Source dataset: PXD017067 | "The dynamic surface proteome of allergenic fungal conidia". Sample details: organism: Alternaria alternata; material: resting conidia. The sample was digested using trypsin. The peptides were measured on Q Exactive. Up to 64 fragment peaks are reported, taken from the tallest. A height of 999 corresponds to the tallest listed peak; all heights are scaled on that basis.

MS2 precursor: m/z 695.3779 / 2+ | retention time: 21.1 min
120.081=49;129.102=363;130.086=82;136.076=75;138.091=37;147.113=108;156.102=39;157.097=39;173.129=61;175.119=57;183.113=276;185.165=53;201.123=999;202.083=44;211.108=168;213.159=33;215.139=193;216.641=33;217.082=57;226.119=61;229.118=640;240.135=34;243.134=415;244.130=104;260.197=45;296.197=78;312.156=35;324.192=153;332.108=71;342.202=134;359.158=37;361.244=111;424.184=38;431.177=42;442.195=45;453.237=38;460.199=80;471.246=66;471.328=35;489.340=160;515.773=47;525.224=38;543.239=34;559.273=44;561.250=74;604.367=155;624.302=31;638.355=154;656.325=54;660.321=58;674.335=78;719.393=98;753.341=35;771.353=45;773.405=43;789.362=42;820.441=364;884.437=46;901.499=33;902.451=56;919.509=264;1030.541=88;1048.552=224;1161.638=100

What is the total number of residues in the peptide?
Length: 12 residues.

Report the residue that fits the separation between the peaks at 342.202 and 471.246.
A residue mass of 129.043, that of glutamate (E), matches the observed gap of 129.044.

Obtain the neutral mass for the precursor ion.
That works out to 1388.741 Da: (m/z − 1.00728) × 2.

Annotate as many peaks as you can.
[(147.113, "y1 +K"), (260.197, "y2 +L"), (361.244, "y3 +T"), (489.340, "y4 +K"), (604.367, "y5 +D"), (719.393, "y6 +D"), (820.441, "y7 +T"), (919.509, "y8 +V"), (1048.552, "y9 +E"), (1161.638, "y10 +I"), (229.118, "b2 +EV"), (342.202, "b3 +I"), (471.246, "b4 +E"), (129.102, "y1-18"), (130.086, "y1-17"), (471.328, "y4-18"), (901.499, "y8-18"), (1030.541, "y9-18"), (515.773, "y9-18^2"), (211.108, "b2-18"), (324.192, "b3-18"), (453.237, "b4-18"), (201.123, "a2"), (185.165, "internal-VI-28"), (213.159, "internal-VI"), (215.139, "internal-TL"), (217.082, "internal-TD"), (243.134, "internal-IE"), (244.130, "internal-DK"), (332.108, "internal-TDD"), (359.158, "internal-DDK"), (431.177, "internal-VTDD")]

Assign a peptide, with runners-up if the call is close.
EVIEVTDDKTLK (confident)

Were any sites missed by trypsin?
1 left uncut: after K9.

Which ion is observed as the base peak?
The signal at m/z 201.123 corresponds to a2, namely the first 2 residues (EV), charge 1+, minus CO.